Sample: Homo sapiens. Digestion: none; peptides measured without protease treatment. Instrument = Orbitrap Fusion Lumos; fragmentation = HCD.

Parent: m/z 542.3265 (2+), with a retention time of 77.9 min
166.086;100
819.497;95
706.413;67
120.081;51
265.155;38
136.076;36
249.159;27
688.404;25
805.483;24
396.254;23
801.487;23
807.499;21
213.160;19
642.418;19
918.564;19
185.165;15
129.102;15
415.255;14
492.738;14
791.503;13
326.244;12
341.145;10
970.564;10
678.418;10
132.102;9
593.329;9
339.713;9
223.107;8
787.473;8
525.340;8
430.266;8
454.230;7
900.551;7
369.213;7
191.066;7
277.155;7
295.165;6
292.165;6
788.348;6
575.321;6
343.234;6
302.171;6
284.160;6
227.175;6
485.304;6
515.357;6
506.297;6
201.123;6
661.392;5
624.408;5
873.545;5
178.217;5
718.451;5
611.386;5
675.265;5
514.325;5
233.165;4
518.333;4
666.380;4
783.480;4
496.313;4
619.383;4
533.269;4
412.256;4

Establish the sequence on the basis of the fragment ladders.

The precursor is at m/z 542.3265, its charge is 2+, and its neutral mass is 1082.638 Da.

The y series is read from the C-terminus and starts from water plus a proton (19.018):
y1 166.086: +147.068 = F
y2 265.155: +99.069 = V
y ion 807.499: +542.344 = an unassigned stretch
y ion 970.564: +163.065 = Y
From the last y ion to the whole peptide (MH+): 113.08 = L/I

b ions: N-terminus first, starting mass one proton (1.007):
b2 277.155: +276.148 = a mass that would fit L/I + Y
b4 506.297: +229.142 = a mass that would fit K + T
b5 593.329: +87.032 = S
b6 706.413: +113.084 = L/I
b7 819.497: +113.084 = L/I
b8 918.564: +99.067 = V
Between the last b ion and the whole peptide (MH+ - H2O): 147.07 = F

Combined: LY[229.142]SLLVF. These steps give only the mass of each gap. Read L as L or I.

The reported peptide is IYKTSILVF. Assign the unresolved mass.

229.142 = KT (calculated 229.143)
Its calculated mass is 1082.638 Da, and the precursor gives 1082.638.

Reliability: 99%
Peak labels:
Imm-F	120.081
Imm-Y	136.076
y1	166.086
internal LV-CO	185.165
internal SI	201.123
internal LV	213.160
internal IL	227.175
a2	249.159
y2	265.155
b2	277.155
internal TSI-H2O	284.160
internal YK	292.165
internal TSI	302.171
internal ILV	326.244
internal TSIL	415.255
internal KTSI	430.266
b4	506.297
b5-H2O	575.321
b5	593.329
y6-H2O	661.392
a6	678.418
b6-H2O	688.404
b6	706.413
a7	791.503
b7-H2O	801.487
y7	807.499
b7	819.497
b8-H2O	900.551
b8	918.564
y8	970.564